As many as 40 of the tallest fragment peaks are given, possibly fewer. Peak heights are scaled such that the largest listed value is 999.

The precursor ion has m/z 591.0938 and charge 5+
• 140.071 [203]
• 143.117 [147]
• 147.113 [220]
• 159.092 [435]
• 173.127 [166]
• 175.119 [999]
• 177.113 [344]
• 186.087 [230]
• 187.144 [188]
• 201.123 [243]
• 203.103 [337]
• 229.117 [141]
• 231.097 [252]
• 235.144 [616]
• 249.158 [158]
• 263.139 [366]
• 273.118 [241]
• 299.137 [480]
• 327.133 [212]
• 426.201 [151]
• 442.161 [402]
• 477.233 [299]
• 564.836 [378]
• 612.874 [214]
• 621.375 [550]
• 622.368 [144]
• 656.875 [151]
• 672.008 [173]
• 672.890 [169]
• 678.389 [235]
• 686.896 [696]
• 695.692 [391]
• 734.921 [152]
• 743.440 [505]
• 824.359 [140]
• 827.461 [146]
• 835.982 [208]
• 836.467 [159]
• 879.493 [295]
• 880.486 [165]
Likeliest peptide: VYYYDMETESGQLMLSELKSRPRR (prob. 90%)
Mods: none; Chemical formula: C128H203N35O41S2; Theoretical neutral mass: 2950.4317 Da; Precursor error: +0.3 ppm; Bonds covered: 9 of 23; Protein's organism: Equus caballus; Observed mass: 2950.433 Da
Interpreted peaks: {"173.127": "LS-CO internal", "175.119": "y1+", "186.087": "GQ internal", "201.123": "LS internal", "203.103": "ET-CO internal", "231.097": "ET internal", "235.144": "a2+", "263.139": "b2+", "273.118": "SGQ internal", "299.137": "YY-CO internal", "327.133": "YY internal", "426.201": "b3+", "442.161": "YYD internal", "564.836": "y9++", "621.375": "y10++", "678.389": "y11-NH3++", "686.896": "y11++", "734.921": "y12-NH3++", "743.440": "y12++", "827.461": "y14-NH3++", "835.982": "y14++", "879.493": "y15++"}

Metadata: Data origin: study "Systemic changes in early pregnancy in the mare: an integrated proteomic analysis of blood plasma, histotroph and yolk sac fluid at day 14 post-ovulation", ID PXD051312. organism=Equus caballus. Enzymatic digestion was performed using trypsin. Peptides were fragmented with HCD.